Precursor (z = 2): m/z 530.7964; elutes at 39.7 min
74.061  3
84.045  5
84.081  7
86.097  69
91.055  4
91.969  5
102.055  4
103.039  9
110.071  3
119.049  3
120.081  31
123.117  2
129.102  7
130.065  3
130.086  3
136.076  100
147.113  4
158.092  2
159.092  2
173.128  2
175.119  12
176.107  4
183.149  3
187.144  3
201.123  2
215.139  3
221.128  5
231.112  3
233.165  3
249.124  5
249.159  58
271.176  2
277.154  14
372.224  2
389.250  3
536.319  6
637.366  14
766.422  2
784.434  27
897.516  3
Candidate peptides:
- YLFTFTLR, 99%
Modifications: none; Precursor error: +2.8 ppm; Intensity explained: 83%; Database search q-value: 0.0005; Residues whose order the peaks leave open: T6-L7
Fragment matches:
74.061  3 = imm. T
84.045  5 = unknown
84.081  7 = unknown
86.097  69 = imm. L/I
91.055  4 = unknown
91.969  5 = unknown
102.055  4 = unknown
103.039  9 = unknown
110.071  3 = unknown
119.049  3 = unknown
120.081  31 = imm. F
123.117  2 = unknown
129.102  7 = unknown
130.065  3 = unknown
130.086  3 = unknown
136.076  100 = imm. Y
147.113  4 = unknown
158.092  2 = y1-NH3
159.092  2 = unknown
173.128  2 = unknown
175.119  12 = y1
176.107  4 = unknown
183.149  3 = unknown
187.144  3 = internal TL-CO
201.123  2 = unknown
215.139  3 = internal TL
221.128  5 = internal FT-CO
231.112  3 = internal FT-H2O
233.165  3 = unknown
249.124  5 = internal FT
249.159  58 = a2
271.176  2 = y2-NH3
277.154  14 = b2
372.224  2 = y3-NH3
389.250  3 = y3
536.319  6 = y4
637.366  14 = y5
766.422  2 = y6-H2O
784.434  27 = y6
897.516  3 = y7

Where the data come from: Protease: trypsin. Measured on Q Exactive (HCD).